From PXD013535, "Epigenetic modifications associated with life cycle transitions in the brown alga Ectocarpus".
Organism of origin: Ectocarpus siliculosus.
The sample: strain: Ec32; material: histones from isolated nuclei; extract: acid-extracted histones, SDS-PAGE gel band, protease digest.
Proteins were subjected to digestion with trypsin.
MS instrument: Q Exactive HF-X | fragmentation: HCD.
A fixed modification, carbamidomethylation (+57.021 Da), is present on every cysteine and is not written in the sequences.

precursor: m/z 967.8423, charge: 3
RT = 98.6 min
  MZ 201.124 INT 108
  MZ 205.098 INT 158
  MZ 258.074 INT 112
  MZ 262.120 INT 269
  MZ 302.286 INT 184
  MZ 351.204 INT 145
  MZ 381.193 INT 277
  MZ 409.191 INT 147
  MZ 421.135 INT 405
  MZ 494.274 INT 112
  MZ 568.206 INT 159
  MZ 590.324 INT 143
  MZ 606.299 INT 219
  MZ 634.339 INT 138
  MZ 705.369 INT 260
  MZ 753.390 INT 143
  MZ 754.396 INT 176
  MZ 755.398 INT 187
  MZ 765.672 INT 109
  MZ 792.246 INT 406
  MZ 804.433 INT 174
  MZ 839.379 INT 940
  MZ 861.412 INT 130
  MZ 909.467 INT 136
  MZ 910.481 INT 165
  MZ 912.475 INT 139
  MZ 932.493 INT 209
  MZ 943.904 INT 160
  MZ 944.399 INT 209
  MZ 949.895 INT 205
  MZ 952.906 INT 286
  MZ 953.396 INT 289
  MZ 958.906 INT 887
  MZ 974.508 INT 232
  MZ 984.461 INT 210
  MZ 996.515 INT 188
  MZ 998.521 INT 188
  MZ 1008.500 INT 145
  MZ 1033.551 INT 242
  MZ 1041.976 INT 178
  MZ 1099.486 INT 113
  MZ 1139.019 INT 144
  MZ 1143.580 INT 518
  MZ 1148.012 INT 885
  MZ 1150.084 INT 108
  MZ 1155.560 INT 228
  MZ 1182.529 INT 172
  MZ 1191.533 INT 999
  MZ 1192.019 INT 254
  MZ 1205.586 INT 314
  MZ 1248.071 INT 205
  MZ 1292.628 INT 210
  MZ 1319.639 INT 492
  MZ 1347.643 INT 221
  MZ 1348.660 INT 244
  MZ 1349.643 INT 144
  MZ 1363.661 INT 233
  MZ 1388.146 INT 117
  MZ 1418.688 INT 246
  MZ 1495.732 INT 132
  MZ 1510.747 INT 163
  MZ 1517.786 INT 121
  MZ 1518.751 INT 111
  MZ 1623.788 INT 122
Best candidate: AAESFGVQALPTLVVVNGDTGAVVTSWGR
Estimated probability: 0.90
Calculated monoisotopic mass: 2900.5032 Da
Precursor mass error: +0.6 ppm
Bonds covered: 11 of 28
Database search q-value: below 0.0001
Source protein: Thioredoxin domain-containing protein (Esi_0021_0053, D7FR43)
Observed mass: 2900.505 Da
Residues the ladder does not order: A1-A9, P11-V14, G18-D19, G21-A22, T25-R29
Peak identities:
  MZ 201.124 INT 108 <n/a>
  MZ 205.098 INT 158 <n/a>
  MZ 258.074 INT 112 <n/a>
  MZ 262.120 INT 269 <n/a>
  MZ 302.286 INT 184 <n/a>
  MZ 351.204 INT 145 <n/a>
  MZ 381.193 INT 277 <n/a>
  MZ 409.191 INT 147 <n/a>
  MZ 421.135 INT 405 <n/a>
  MZ 494.274 INT 112 <n/a>
  MZ 568.206 INT 159 <n/a>
  MZ 590.324 INT 143 <n/a>
  MZ 606.299 INT 219 <y_5>
  MZ 634.339 INT 138 <n/a>
  MZ 705.369 INT 260 <y_6>
  MZ 753.390 INT 143 <n/a>
  MZ 754.396 INT 176 <n/a>
  MZ 755.398 INT 187 <n/a>
  MZ 765.672 INT 109 <n/a>
  MZ 792.246 INT 406 <n/a>
  MZ 804.433 INT 174 <y_7>
  MZ 839.379 INT 940 <n/a>
  MZ 861.412 INT 130 <b_9>
  MZ 909.467 INT 136 <n/a>
  MZ 910.481 INT 165 <n/a>
  MZ 912.475 INT 139 <n/a>
  MZ 932.493 INT 209 <y_9>
  MZ 943.904 INT 160 <n/a>
  MZ 944.399 INT 209 <n/a>
  MZ 949.895 INT 205 <n/a>
  MZ 952.906 INT 286 <n/a>
  MZ 953.396 INT 289 <n/a>
  MZ 958.906 INT 887 <n/a>
  MZ 974.508 INT 232 <b_10>
  MZ 984.461 INT 210 <n/a>
  MZ 996.515 INT 188 <n/a>
  MZ 998.521 INT 188 <n/a>
  MZ 1008.500 INT 145 <n/a>
  MZ 1033.551 INT 242 <y_10>
  MZ 1041.976 INT 178 <n/a>
  MZ 1099.486 INT 113 <n/a>
  MZ 1139.019 INT 144 <n/a>
  MZ 1143.580 INT 518 <n/a>
  MZ 1148.012 INT 885 <n/a>
  MZ 1150.084 INT 108 <n/a>
  MZ 1155.560 INT 228 <b_12-NH3>
  MZ 1182.529 INT 172 <n/a>
  MZ 1191.533 INT 999 <n/a>
  MZ 1192.019 INT 254 <n/a>
  MZ 1205.586 INT 314 <y_12>
  MZ 1248.071 INT 205 <n/a>
  MZ 1292.628 INT 210 <n/a>
  MZ 1319.639 INT 492 <y_13>
  MZ 1347.643 INT 221 <n/a>
  MZ 1348.660 INT 244 <n/a>
  MZ 1349.643 INT 144 <n/a>
  MZ 1363.661 INT 233 <n/a>
  MZ 1388.146 INT 117 <n/a>
  MZ 1418.688 INT 246 <y_14>
  MZ 1495.732 INT 132 <n/a>
  MZ 1510.747 INT 163 <n/a>
  MZ 1517.786 INT 121 <y_15>
  MZ 1518.751 INT 111 <n/a>
  MZ 1623.788 INT 122 <n/a>